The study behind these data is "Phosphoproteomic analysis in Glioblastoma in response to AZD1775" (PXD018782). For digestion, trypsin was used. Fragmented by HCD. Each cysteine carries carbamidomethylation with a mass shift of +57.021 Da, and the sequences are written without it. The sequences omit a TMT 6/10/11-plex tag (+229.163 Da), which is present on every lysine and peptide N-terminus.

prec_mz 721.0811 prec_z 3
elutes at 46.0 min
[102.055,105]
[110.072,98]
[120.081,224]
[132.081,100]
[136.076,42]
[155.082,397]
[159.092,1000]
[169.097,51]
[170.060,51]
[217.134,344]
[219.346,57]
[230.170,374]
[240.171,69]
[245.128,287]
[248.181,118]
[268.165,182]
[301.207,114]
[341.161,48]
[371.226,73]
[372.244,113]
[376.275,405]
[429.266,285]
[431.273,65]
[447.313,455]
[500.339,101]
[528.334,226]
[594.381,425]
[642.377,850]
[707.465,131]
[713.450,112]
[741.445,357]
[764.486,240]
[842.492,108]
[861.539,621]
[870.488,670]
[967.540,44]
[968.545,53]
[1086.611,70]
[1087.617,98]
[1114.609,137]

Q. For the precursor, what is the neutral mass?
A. With 1.00728 as the proton mass, (m/z − 1.00728) × 3 = 2160.221 Da.

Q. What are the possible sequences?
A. AAGVNVEPFWPGLFAK (secure, 99%)

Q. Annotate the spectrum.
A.
376.28 → y1+
447.31 → y2+
594.38 → y3+
707.47 → y4+
764.49 → y5+
861.54 → y6+
431.27 → y6++
301.21 → b1+
372.24 → b2+
429.27 → b3+
528.33 → b4+
642.38 → b5+
741.45 → b6+
870.49 → b7+
967.54 → b8+
1114.61 → b9+
500.34 → a4+
713.45 → a6+
842.49 → a7+
1086.61 → a9+
155.08 → internal PG
217.13 → internal PF-CO
245.13 → internal PF
268.17 → internal PGL
341.16 → internal WPG
102.06 → imm(E)
120.08 → imm(F)
159.09 → imm(W)
230.17 → cleaved tag
968.55 → b8+ 13C

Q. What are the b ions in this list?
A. b1, b2, b3, b4, b5, b6, b7, b8 and b9.

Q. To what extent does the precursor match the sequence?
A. The calculated m/z equals 721.0785; accordingly, the error equals +3.6 ppm.

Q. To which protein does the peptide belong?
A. Large ribosomal subunit protein P1 (RPLP1, P05386), residues 34 to 49.

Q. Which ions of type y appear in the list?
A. y1, y2, y3, y4, y5 and y6.